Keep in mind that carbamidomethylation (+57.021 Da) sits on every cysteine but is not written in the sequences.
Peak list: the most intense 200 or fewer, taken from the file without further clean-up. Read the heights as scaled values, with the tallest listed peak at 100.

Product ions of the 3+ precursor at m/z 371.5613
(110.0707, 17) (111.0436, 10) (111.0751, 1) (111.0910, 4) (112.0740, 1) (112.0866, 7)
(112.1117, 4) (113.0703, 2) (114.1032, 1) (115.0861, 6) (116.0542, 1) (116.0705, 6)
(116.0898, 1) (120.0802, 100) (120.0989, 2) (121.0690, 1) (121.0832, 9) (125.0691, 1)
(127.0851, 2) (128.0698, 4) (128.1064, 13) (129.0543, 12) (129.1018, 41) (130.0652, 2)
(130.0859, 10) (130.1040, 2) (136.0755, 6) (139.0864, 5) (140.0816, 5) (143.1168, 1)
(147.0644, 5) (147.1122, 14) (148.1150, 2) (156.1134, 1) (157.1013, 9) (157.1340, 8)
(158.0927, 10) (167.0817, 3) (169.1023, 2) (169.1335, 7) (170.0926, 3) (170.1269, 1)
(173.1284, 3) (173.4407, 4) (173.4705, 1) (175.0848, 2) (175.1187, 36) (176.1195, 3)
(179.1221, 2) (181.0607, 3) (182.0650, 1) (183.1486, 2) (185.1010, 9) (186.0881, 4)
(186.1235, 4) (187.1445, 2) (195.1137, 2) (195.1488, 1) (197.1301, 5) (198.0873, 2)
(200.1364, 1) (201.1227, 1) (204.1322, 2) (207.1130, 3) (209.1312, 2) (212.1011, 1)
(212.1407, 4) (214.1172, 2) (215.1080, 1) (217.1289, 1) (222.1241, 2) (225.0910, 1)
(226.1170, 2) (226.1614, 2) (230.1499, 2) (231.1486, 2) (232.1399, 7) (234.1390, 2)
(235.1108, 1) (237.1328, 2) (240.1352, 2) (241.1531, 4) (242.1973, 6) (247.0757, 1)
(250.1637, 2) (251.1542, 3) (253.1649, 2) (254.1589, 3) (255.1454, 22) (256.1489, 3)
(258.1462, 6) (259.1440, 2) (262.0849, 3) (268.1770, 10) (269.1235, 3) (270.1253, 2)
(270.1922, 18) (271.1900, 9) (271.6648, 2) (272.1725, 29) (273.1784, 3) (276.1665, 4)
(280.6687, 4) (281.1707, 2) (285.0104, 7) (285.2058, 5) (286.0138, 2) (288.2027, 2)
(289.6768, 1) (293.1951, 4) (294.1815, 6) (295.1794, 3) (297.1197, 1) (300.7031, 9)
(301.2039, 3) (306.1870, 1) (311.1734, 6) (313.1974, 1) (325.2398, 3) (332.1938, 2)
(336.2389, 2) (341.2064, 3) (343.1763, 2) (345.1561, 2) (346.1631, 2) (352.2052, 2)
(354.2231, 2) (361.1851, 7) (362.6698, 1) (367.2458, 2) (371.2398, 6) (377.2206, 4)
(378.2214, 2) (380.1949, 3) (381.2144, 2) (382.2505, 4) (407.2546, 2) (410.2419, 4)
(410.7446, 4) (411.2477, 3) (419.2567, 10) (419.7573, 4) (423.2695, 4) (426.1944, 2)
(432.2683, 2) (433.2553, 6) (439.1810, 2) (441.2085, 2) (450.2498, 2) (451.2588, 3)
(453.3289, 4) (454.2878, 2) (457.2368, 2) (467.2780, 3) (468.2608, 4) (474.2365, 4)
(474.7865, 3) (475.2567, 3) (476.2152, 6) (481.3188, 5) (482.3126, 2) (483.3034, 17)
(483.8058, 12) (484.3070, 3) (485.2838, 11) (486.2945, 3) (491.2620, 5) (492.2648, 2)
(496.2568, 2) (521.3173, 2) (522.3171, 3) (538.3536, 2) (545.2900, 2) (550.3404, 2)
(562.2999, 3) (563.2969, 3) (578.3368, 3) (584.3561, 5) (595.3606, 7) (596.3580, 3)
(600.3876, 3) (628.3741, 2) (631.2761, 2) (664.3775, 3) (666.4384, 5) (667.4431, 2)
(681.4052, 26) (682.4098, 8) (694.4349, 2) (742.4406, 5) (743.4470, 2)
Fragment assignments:
m/z 175.1187: y1 +R
m/z 272.1725: y2 +P
m/z 186.1235: y3²⁺ +V
m/z 485.2838: y4 +N
m/z 584.3561: y5 +V
m/z 681.4052: y6 +P
m/z 341.2064: y6²⁺
m/z 419.2567: y7²⁺ +R
m/z 483.3034: y8²⁺ +K
m/z 276.1665: b2 +FK
m/z 432.2683: b3 +R
m/z 742.4406: b6 +PVN
m/z 158.0927: y1-NH3
m/z 255.1454: y2-NH3
m/z 468.2608: y4-NH3
m/z 664.3775: y6-NH3
m/z 474.7865: y8-NH3²⁺
m/z 259.1440: b2-NH3
m/z 306.1870: b5-NH3²⁺
m/z 311.1734: internal-PVN
m/z 410.2419: internal-PVNV
m/z 112.0866: immonium R-NH3
m/z 120.0802: immonium F
m/z 121.0832: immonium F+i
m/z 256.1489: y2-NH3+i
m/z 273.1784: y2+i
m/z 419.7573: y7²⁺+i
m/z 483.8058: y8²⁺+i
m/z 484.3070: y8²⁺+2i
m/z 682.4098: y6+i
m/z 743.4470: b6+i
Top candidate: FKRPVNVPR - 99%
Modified residues: none | Calculated mass: 1111.6614 Da | Taxon: Mus musculus | Observed mass: 1111.662 Da | Order not shown by the fragments: none

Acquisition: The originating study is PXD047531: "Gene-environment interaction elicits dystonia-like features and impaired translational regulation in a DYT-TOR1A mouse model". In terms of species, the sample is from Mus musculus. The sample: material: cerebral cortex; treatment: naive (no nerve injury); fraction: 5. The sample was digested using trypsin. MS instrument: Orbitrap Fusion | fragmentation: HCD.